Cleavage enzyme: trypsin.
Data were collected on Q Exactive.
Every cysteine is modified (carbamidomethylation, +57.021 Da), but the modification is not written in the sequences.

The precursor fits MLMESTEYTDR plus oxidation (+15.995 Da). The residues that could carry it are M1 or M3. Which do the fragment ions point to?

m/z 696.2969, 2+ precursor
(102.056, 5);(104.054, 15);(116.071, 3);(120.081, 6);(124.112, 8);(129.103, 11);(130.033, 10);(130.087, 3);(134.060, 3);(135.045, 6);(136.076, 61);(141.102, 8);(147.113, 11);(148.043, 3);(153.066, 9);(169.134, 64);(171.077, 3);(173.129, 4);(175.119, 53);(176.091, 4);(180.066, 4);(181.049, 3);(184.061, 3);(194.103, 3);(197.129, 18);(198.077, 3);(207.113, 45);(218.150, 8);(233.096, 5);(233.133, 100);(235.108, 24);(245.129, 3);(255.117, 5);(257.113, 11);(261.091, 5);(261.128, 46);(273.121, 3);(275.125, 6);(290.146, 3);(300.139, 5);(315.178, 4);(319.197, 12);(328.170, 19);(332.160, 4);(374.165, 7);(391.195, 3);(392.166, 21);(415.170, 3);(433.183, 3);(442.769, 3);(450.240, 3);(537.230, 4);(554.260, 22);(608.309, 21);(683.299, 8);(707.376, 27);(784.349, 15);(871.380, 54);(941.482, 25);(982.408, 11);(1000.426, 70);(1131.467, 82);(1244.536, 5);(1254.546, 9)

The position is M1, as in M(+15.99)LMESTEYTDR. b2 at 261.128, y9 at 1131.467 and y10 at 1244.536: consistent with M1, not with M3.

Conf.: confident, 99%
Explained peaks:
102.056: E immonium
104.054: M immonium
136.076: Y immonium
175.119: y1
197.129: b2-CH4SO
233.096: internal ME-CO
233.133: a2
261.091: internal ME
261.128: b2
273.121: y2-NH3
290.146: y2
328.170: b3-CH4SO
374.165: y3-NH3
391.195: y3
392.166: b3
537.230: y4-NH3
554.260: y4
683.299: y5
784.349: y6
871.380: y7
982.408: y8-H2O
1000.426: y8
1131.467: y9
1244.536: y10